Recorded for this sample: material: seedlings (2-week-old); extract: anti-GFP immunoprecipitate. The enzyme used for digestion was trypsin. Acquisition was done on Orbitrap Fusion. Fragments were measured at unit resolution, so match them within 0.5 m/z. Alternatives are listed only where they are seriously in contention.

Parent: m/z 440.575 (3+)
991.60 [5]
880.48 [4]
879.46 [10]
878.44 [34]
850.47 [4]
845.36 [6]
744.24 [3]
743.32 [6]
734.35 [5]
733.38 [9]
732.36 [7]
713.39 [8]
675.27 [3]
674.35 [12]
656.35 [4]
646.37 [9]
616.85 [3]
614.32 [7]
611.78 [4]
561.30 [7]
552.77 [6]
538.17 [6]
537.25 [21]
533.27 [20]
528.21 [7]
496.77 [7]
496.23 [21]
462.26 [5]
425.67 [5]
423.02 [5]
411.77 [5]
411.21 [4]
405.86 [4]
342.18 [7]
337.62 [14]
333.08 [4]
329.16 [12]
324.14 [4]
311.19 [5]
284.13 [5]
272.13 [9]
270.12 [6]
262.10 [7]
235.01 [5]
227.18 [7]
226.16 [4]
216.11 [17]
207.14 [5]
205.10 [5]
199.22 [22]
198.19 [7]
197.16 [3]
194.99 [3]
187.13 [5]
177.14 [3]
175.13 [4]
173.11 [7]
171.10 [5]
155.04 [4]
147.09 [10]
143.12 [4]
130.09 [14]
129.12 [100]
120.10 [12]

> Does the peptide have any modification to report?
No, there is none to report.

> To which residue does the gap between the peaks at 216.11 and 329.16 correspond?
A residue mass of 113.08, that of leucine or isoleucine (L/I), matches the observed gap of 113.05.

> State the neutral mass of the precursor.
1318.703 Da [(m/z − 1.00728) × 3].

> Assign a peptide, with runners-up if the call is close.
SKIIGFHGFADK [almost certain]

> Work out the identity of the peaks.
147.09 y1+, 262.10 y2+, 333.08 y3+, 537.25 y5+, 674.35 y6+, 337.62 y6++, 411.21 y7++, 878.44 y8+, 991.60 y9+, 496.23 y9++, 552.77 y10++, 616.85 y11++, 216.11 b2+, 329.16 b3+, 646.37 b6+, 129.12 y1-H2O+, 462.26 y4-H2O+, 198.19 b2-H2O+, 311.19 b3-H2O+, 120.10 imm(F), 538.17 y5+ iso1, 675.27 y6+ iso1, 879.46 y8+ iso1

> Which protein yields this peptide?
Jacalin-related lectin 11 (JAL11, Q5XF82), residues 121 to 132 (shared; other genes: 3).